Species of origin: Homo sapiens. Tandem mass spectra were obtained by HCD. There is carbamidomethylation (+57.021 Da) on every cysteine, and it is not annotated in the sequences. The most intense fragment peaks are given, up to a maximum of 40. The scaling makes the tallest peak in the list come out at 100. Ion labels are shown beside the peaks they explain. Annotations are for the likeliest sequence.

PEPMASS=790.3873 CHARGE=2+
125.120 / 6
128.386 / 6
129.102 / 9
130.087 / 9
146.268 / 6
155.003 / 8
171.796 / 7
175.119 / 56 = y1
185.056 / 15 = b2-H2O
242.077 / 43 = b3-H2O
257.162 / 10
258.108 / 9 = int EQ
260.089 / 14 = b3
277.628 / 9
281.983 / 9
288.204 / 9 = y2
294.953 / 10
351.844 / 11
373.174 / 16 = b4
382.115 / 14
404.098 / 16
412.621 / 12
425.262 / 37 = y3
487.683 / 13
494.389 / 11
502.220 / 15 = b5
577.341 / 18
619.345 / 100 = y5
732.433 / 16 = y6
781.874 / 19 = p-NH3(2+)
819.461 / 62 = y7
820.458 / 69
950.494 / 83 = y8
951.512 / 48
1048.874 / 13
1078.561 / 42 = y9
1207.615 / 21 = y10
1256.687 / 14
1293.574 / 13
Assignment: DSGLEQMSIGHHIR - 99%
PTMs: none
Intensity explained: 62%
Bonds covered: 10 of 13
Protein: Myeloid leukemia factor 2 (MLF2, Q15773)
Measured neutral mass: 1578.760 Da
Order taken from the database: D1-G3, G10-H11